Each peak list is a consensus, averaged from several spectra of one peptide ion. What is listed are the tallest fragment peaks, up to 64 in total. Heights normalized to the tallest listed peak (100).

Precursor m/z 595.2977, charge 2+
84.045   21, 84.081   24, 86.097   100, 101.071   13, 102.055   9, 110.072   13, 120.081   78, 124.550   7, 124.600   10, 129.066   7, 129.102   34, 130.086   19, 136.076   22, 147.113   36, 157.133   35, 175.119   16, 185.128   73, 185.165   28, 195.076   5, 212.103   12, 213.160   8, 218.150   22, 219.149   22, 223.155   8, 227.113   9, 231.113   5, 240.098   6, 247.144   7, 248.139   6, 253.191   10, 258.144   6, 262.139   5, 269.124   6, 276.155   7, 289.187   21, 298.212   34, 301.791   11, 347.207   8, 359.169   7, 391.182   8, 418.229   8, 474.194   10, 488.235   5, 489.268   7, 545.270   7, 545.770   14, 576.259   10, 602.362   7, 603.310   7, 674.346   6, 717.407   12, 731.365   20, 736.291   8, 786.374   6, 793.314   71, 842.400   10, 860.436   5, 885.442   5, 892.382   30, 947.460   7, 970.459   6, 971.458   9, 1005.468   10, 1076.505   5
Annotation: 147.113 -> y1; 276.155 -> y2; 391.182 -> y3; 576.259 -> y5; 736.291 -> y6; 793.314 -> y7; 892.382 -> y8; 1005.468 -> y9; 1076.505 -> y10; 185.128 -> b2; 298.212 -> b3; 129.102 -> y1-H2O; 130.086 -> y1-NH3; 258.144 -> y2-H2O; 157.133 -> a2; 185.165 -> int. LV-CO; 213.160 -> int. LV; 84.045 -> immonium E-H2O; 84.081 -> immonium K-NH3; 86.097 -> immonium L/I; 101.071 -> immonium Q; 102.055 -> immonium E
Best match: LALVGC[+57.0215]GQDEK
Confidence: 0.99
Other candidates: none
Chemical formula: C49H84N14O18S
Calculated monoisotopic mass: 1188.5809 Da
Intensity explained: 55%
Cleavages seen: 9 of 10
Taxon: Escherichia coli

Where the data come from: organism=Escherichia coli. For these spectra the fragmentation method was HCD.